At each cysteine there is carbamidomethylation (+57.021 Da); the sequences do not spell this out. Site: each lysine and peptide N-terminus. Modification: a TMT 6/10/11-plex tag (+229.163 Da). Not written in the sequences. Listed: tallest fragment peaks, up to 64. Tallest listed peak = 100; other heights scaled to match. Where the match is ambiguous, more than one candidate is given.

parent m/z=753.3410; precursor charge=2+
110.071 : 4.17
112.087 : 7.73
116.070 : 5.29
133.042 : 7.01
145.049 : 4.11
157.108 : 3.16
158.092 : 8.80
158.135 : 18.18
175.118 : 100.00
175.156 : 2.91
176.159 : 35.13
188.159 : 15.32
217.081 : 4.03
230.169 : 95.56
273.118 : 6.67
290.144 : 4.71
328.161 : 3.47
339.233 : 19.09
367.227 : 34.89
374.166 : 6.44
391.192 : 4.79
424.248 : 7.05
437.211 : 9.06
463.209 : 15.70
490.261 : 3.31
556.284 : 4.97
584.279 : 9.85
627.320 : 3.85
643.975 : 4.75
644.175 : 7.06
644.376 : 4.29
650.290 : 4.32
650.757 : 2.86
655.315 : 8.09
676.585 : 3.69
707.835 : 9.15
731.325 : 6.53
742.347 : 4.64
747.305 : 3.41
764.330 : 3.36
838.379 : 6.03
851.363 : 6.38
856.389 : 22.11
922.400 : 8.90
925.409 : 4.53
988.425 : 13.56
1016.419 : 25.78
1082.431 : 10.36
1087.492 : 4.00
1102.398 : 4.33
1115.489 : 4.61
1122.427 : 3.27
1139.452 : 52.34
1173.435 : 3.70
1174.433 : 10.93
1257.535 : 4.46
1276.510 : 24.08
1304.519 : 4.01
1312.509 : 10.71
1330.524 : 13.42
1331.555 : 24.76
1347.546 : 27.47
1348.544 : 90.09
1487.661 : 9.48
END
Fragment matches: 175.12 -> y(1), 290.14 -> y(2), 391.19 -> y(3), 490.26 -> y(4), 650.29 -> y(5), 764.33 -> y(6), 851.36 -> y(7), 922.40 -> y(8), 1082.43 -> y(9), 1139.45 -> y(10), 367.23 -> b(1), 424.25 -> b(2), 584.28 -> b(3), 655.32 -> b(4), 742.35 -> b(5), 856.39 -> b(6), 1016.42 -> b(7), 1115.49 -> b(8), 1331.56 -> b(10), 157.11 -> y(1)-H2O, 158.09 -> y(1)-NH3, 273.12 -> y(2)-NH3, 374.17 -> y(3)-NH3, 747.31 -> y(6)-NH3, 1122.43 -> y(10)-NH3, 838.38 -> b(6)-H2O, 339.23 -> a(1), 556.28 -> a(3), 627.32 -> a(4), 988.43 -> a(7), 1087.49 -> a(8), 217.08 -> int. TD, 110.07 -> immonium H, 112.09 -> immonium R-NH3, 133.04 -> immonium C(cam), 230.17 -> whole tag
Suggested sequence: HGCASNCVTDR
Posterior probability: 99%
Modified residues: only the fixed ones
Calculated mass: 1504.6714 Da
Mass error: -2.6 ppm
Explained intensity: 60%
Bonds covered: 10 of 10
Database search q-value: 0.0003
Protein's organism: Nematostella vectensis
Observed mass: 1504.667 Da
Order not shown by the fragments: none

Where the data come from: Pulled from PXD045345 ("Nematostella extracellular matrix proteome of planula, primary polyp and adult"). Species: Nematostella vectensis. Conditions of this sample: material: decellularized mesoglea (extracellular matrix). Digestion was done with trypsin. Data acquired on Q Exactive.